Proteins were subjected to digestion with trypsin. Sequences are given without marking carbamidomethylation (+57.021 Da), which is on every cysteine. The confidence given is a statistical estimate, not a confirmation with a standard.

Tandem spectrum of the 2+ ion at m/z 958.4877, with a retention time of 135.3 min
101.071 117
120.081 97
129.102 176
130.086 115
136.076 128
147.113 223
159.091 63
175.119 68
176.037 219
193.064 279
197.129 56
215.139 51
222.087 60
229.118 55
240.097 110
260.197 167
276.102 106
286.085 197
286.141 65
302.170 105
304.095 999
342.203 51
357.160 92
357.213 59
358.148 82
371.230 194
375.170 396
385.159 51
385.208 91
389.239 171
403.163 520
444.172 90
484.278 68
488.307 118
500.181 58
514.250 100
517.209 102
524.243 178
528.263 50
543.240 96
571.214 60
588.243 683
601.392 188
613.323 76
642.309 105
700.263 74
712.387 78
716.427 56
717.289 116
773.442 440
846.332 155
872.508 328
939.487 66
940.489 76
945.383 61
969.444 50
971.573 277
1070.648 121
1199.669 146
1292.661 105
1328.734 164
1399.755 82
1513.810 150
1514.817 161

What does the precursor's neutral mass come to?
Take the m/z, subtract 1.00728, multiply what remains by 2, and you get 1914.961 Da.

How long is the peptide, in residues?
Residues: 17.

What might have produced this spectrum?
1. (fo)-M(ox)QVNAEEVVVGDLVEIK - 90%

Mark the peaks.
147.113 y1, 260.197 y2, 389.239 y3, 488.307 y4, 601.392 y5, 716.427 y6, 773.442 y7, 872.508 y8, 971.573 y9, 1070.648 y10, 1199.669 y11, 1328.734 y12, 1399.755 y13, 1513.810 y14, 176.037 b1, 304.095 b2, 403.163 b3, 517.209 b4, 588.243 b5, 717.289 b6, 846.332 b7, 945.383 b8, 129.102 y1-H2O, 130.086 y1-NH3, 371.230 y3-H2O, 240.097 b2-CH4SO, 286.085 b2-H2O, 385.159 b3-H2O, 500.181 b4-NH3, 524.243 b5-CH4SO, 571.214 b5-NH3, 700.263 b6-NH3, 276.102 a2, 375.170 a3, 229.118 internal-EV, 286.141 internal-GDL, 342.203 internal-LVE, 385.208 internal-VGDL, 444.172 internal-NAEE, 101.071 Q immonium, 1514.817 y14 isotope

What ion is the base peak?
The identity of the m/z 304.095 peak is b2: the first 2 residues (MQ), charge 1+.

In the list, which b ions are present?
b1, b2, b3, b4, b5, b6, b7 and b8.

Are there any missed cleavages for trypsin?
Missed cleavages: none.